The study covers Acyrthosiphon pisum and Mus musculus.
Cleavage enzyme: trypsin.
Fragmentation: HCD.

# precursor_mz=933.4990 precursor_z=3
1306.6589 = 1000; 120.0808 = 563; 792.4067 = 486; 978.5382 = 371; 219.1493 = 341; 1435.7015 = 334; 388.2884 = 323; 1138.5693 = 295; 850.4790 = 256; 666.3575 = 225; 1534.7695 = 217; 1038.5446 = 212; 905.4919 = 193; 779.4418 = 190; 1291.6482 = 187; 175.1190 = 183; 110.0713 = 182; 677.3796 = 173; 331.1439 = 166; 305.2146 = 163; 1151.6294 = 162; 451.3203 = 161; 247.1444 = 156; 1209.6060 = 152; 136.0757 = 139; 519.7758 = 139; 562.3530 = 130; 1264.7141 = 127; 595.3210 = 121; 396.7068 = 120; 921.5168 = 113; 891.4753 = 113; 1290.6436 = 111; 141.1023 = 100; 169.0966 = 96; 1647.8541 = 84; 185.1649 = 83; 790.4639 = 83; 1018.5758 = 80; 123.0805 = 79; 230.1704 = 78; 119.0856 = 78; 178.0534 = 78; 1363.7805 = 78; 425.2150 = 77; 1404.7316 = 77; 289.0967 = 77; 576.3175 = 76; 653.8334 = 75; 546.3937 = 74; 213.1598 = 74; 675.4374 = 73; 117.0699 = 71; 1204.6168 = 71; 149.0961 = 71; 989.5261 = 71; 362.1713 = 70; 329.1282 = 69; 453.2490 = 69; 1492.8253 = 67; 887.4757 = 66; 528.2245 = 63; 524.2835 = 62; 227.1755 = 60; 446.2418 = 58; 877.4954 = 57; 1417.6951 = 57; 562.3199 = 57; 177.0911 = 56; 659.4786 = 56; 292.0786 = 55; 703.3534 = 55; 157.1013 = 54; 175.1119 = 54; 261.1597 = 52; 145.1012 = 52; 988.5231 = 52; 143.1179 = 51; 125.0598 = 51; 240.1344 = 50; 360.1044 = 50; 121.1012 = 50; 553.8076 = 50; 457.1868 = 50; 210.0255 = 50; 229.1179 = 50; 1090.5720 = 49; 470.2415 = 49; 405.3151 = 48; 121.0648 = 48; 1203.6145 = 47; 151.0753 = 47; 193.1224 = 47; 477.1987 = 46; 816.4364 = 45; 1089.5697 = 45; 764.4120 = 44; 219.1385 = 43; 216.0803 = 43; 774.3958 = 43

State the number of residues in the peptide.
23 residues long.

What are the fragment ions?
  175.1190 y1 +R
  425.2150 y3 +YS
  524.2835 y4 +V
  595.3210 y5 +A
  666.3575 y6 +A
  779.4418 y7 +L
  850.4790 y8 +A
  921.5168 y9 +A
  978.5382 y10 +G
  1138.5693 y11 +C(cam)
  1209.6060 y12 +A
  1306.6589 y13 +P
  653.8334 y13(2+)
  1435.7015 y14 +E
  1534.7695 y15 +V
  1647.8541 y16 +L
  247.1444 b2 +FV
  362.1713 b3 +D
  477.1987 b4 +D
  1038.5446 b6 +EK(tmtpro)
  519.7758 b6(2+)
  1151.6294 b7 +I
  576.3175 b7(2+)
  1264.7141 b8 +L
  1363.7805 b9 +V
  1492.8253 b10 +E
  1417.6951 y14-H2O
  219.1493 a2
  141.1023 int(PA-CO)
  169.0966 int(PA)
  185.1649 int(LV-CO)
  213.1598 int(LV)
  227.1755 int(IL)
  229.1179 int(VE)
  289.0967 int(AC(cam)G)
  329.1282 int(PAC(cam))
  360.1044 int(DDE)
  457.1868 int(PAC(cam)GA)
  528.2245 int(PAC(cam)GAA)
  546.3937 int(K(tmtpro)I)
  562.3530 int(EK(tmtpro))
  659.4786 int(K(tmtpro)IL)
  675.4374 int(EK(tmtpro)I)
  677.3796 int(DEK(tmtpro))
  790.4639 int(DEK(tmtpro)I)
  792.4067 int(DDEK(tmtpro))
  120.0808 Imm-F
  136.0757 Imm-Y
  305.2146 tag ion

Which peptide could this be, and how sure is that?
FVDDEK(tmtpro)ILVEPAC(cam)GAALAAVYSR - confident, 99%